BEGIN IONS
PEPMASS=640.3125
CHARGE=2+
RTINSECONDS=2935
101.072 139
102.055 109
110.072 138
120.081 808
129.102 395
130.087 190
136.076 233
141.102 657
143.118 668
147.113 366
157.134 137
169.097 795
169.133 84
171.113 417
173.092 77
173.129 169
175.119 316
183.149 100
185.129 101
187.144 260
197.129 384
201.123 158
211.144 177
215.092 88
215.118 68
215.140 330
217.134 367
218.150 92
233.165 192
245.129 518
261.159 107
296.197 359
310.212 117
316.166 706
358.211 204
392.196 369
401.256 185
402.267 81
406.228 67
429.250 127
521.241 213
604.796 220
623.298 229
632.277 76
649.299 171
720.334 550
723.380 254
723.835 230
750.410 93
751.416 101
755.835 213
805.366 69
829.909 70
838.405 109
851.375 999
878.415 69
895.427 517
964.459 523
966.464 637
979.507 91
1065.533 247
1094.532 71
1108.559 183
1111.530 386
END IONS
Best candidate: APFIMAQEC(pam)AK (90%)
PTMs: propionamide on C9; Monoisotopic mass: 1278.6101 Da; Precursor mass error: +0.3 ppm; Cleavages seen: 10 of 10
Matched peaks: Q immonium = 101.072; E immonium = 102.055; F immonium = 120.081; y1-18 = 129.102; y1-17 = 130.087; a2 = 141.102; y1 = 147.113; b2 = 169.097; y2-17 = 201.123; internal PF-28 = 217.134; y2 = 218.150; internal FI-28 = 233.165; internal PF = 245.129; internal FI = 261.159; b3 = 316.166; internal PFI = 358.211; y3 = 392.196; a4 = 401.256; b4 = 429.250; y4 = 521.241; y10(2+) = 604.796; y5-17 = 632.277; y5 = 649.299; y6 = 720.334; y7 = 851.375; y8 = 964.459; y9 = 1111.530

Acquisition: Biological source: Ectocarpus siliculosus. Sample conditions: strain: Ec32; material: histones from isolated nuclei; extract: acid-extracted histones, SDS-PAGE gel band, protease digest. Proteins were digested with trypsin. Note that the data were acquired on Q Exactive HF-X with HCD fragmentation.